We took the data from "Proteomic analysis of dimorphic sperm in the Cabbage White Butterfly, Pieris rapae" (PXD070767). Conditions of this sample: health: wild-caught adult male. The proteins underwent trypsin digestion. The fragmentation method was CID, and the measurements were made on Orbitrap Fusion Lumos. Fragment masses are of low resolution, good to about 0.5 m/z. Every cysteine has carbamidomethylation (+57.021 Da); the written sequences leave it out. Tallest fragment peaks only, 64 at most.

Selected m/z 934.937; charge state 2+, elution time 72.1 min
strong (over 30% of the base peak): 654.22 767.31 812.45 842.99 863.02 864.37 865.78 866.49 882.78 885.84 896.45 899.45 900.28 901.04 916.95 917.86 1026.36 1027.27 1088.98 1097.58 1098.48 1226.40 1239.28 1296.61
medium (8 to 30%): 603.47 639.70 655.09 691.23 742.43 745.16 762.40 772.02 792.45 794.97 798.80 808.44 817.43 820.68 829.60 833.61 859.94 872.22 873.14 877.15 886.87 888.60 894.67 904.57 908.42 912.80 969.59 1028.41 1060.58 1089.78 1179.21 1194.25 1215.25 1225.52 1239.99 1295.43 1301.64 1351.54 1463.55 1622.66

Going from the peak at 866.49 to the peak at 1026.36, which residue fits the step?
The gap is 159.87, which matches cysteine (C) with carbamidomethylation, residue mass 160.03.

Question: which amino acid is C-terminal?
Lysine (K).

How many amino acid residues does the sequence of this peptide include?
Residue count: 18.

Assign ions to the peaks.
654.22 y6; 767.31 y7 +L; 866.49 y8 +V; 1026.36 y9 +C; 1097.58 y10 +A; 1225.52 y12 +GA; 792.45 y15++ +QDD; 885.84 y17++ +DA; 772.02 b8; 1215.25 b12; 1463.55 b14 +TF; 1027.27 y9 M+1; 1098.48 y10 M+1

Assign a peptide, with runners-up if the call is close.
VDAQDDGAACVLTFTSAK - near certain, 99%

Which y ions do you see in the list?
y6, y7, y8, y9, y10, y12, y15 and y17.

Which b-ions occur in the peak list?
b8, b12 and b14.

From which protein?
Uncharacterized protein (PIBRA_LOCUS8765, A0A9P0XEY5, Pieris brassicae), residues 1735 to 1752 (other genes whose proteins hold it: 1).

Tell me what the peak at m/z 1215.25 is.
That's b12 at m/z 1215.25, in other words the first 12 residues (VDAQDDGAACVL), charge 1+.